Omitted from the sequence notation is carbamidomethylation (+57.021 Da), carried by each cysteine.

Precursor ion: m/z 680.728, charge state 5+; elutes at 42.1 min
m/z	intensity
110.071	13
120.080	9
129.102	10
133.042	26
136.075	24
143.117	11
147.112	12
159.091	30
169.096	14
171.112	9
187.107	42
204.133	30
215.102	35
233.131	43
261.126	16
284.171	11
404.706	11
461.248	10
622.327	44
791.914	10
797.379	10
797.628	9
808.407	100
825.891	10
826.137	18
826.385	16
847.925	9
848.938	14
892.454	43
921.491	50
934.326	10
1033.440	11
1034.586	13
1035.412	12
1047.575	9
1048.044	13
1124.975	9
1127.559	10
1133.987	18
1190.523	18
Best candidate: VDCTQHYELCSGNQVRGYPTLLWFRDGK
Reliability: 0.90
Formula: C149H223N43O45S2; Monoisotopic mass: 3398.5925 Da; Explained intensity: 56%; Bonds covered: 8 of 27; Protein match: Thioredoxin domain-containing protein 5 (TXNDC5, Q8NBS9); Protein's organism: Homo sapiens; Observed mass: 3398.604 Da; Order not shown by the fragments: V1-D2, C3-L9, C10-L21, R25-D26
Annotated peaks: 147.112 (y1), 204.133 (y2), 159.091 (y4+++), 622.327 (y5), 808.407 (y6), 404.706 (y6++), 921.491 (y7), 461.248 (y7++), 1127.559 (y19++), 215.102 (b2), 129.102 (y1-H2O), 187.107 (a2), 110.071 (immonium H), 120.080 (immonium F), 133.042 (immonium C(cam)), 136.075 (immonium Y)

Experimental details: The sample was prepared from Homo sapiens. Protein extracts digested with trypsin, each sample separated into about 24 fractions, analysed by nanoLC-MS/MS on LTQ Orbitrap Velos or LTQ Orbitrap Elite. Proteins were cut into peptides with trypsin. Fragmentation mode: HCD.